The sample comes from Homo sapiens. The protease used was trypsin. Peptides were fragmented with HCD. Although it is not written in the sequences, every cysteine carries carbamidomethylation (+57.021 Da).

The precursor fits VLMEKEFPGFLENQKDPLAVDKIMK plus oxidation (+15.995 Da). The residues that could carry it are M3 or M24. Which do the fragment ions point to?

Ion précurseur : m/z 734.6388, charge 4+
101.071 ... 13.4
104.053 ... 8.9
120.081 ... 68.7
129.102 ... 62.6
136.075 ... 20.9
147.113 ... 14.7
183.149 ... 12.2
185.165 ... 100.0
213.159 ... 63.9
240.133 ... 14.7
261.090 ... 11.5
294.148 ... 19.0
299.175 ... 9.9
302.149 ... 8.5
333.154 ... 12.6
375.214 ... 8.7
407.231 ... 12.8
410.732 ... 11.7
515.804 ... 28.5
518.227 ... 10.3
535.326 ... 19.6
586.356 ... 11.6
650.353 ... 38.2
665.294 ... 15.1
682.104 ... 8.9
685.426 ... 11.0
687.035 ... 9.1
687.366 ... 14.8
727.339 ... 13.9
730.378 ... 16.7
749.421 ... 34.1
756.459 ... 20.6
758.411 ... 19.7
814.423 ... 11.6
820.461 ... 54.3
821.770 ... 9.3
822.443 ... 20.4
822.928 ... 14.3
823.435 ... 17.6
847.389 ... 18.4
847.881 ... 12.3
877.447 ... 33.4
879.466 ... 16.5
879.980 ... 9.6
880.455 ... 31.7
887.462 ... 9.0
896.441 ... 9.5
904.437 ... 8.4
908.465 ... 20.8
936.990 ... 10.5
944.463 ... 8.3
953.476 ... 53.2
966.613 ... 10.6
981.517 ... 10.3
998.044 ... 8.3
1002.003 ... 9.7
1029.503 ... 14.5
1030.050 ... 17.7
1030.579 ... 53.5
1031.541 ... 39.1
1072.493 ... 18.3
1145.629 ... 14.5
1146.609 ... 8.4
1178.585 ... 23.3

The modification is assigned to M24: VLMEKEFPGFLENQKDPLAVDKIM[+15.9949]K. The ions y7 at 820.461, b16++ at 953.476 and y9 at 1030.579 fit M24 and not M3.

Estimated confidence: 99%
Fragment annotation:
147.113  y1 +K
294.148  y2 +M[+15.9949]
407.231  y3 +I
535.326  y4 +K
650.353  y5 +D
749.421  y6 +V
375.214  y6++
820.461  y7 +A
410.732  y7++
1030.579  y9 +PL
515.804  y9++
1145.629  y10 +D
758.411  y13++ +NQK
822.928  y14++ +E
879.466  y15++ +L
981.517  y17++ +GF
1030.050  y18++ +P
687.035  y18+++
821.770  y21+++ +KEF
908.465  y23+++ +ME
213.159  b2 +VL
730.378  b6
877.447  b7 +F
1178.585  b10 +PGF
953.476  b16++
1002.003  b17++ +P
129.102  y1-H2O
586.356  y5-CH4SO
685.426  y6-CH4SO
756.459  y7-CH4SO
814.423  y14-NH3++
998.044  y18-CH4SO++
944.463  b16-H2O++
185.165  a2
261.090  internal ME
302.149  internal FPG
518.227  internal MEKE
101.071  Q immonium
104.053  M immonium
120.081  F immonium
687.366  y18+++ M+1
823.435  y14++ M+1